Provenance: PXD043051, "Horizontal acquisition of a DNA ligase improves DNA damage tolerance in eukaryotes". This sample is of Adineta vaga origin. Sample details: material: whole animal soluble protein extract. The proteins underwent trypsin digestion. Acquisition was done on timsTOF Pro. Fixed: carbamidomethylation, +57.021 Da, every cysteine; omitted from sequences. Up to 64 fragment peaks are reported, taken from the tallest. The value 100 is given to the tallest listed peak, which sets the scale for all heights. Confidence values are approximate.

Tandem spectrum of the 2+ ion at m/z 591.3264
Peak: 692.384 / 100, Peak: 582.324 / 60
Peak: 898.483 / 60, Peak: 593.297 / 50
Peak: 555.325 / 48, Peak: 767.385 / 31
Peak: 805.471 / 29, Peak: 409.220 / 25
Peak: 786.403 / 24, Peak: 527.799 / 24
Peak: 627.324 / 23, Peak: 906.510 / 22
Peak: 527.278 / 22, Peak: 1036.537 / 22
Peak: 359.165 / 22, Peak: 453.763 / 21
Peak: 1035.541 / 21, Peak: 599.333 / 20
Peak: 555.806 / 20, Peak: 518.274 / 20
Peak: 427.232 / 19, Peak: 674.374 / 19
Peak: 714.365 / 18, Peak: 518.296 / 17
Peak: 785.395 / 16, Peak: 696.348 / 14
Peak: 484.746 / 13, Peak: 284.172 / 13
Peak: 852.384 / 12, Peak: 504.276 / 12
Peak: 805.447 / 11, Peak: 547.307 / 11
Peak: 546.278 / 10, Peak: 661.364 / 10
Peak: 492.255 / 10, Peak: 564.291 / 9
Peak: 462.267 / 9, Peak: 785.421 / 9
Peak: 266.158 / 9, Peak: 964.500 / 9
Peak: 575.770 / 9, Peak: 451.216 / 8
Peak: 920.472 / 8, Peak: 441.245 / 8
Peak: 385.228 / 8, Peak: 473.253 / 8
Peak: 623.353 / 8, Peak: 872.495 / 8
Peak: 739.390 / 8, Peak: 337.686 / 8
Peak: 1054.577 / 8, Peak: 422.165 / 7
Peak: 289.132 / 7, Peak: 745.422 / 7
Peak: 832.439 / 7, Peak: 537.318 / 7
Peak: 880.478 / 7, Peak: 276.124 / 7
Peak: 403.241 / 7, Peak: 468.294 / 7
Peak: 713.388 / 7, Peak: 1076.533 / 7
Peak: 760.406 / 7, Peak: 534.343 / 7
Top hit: AGFTLHSAIHK
Match confidence: 99%
Mods: none; Formula: C54H84N16O14; Matched intensity: 62%; Bonds covered: 9 of 10; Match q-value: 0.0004; Precursor neutral mass: 1180.638 Da; Stretches of unproven order: G2-F3
Peaks accounted for:
- 284.172: y_2
- 468.294: y_4
- 555.325: y_5
- 692.384: y_6
- 805.471: y_7
- 403.241: y_7(2+)
- 906.510: y_8
- 453.763: y_8(2+)
- 555.806: y_10(2+)
- 627.324: b_6
- 714.365: b_7
- 785.395: b_8
- 898.483: b_9
- 1035.541: b_10
- 518.274: b_10(2+)
- 537.318: y_5-H2O
- 674.374: y_6-H2O
- 337.686: y_6-H2O(2+)
- 518.296: y_9-H2O(2+)
- 359.165: b_4-H2O
- 696.348: b_7-H2O
- 767.385: b_8-H2O
- 880.478: b_9-H2O
- 599.333: a_6
- 582.324: precursor-H2O(2+)
- 409.220: internal LHSA
- 1036.537: b_10 M+1